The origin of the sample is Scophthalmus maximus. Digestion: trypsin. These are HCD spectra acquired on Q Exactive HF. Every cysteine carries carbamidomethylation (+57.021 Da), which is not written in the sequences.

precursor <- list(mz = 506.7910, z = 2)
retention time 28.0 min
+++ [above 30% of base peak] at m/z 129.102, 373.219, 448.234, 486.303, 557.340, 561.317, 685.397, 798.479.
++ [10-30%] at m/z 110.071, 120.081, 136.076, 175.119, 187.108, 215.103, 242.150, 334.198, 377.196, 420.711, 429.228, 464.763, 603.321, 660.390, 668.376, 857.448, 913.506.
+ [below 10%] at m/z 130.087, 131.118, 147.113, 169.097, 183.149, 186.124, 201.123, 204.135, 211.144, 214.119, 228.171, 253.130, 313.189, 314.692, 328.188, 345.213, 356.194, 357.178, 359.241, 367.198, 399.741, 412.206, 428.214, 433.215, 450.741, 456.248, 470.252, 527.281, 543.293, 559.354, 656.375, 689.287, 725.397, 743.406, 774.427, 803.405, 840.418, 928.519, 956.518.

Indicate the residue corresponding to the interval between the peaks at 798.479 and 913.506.
The observed gap, 115.027, agrees with the residue mass of aspartate (D), 115.027.

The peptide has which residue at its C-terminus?
Arginine [R].

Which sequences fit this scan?
VDLQALPTR
Probability: 0.99
Also possible: -

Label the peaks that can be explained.
175.119 y1
183.149 int(LP-CO)
187.108 a2
211.144 int(LP)
215.103 b2
242.150 int(LQ)
313.189 int(LQA)
328.188 b3
334.198 y6-H2O++
356.194 y3-NH3
357.178 int(DLQ)
373.219 y3
399.741 y7++
428.214 int(DLQA)
456.248 b4
486.303 y4
527.281 b5
557.340 y5
668.376 y6-NH3
685.397 y6
798.479 y7
913.506 y8

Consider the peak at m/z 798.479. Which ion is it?
For m/z 798.479, the assignment is y7: the last 7 residues (LQALPTR), charge 1+.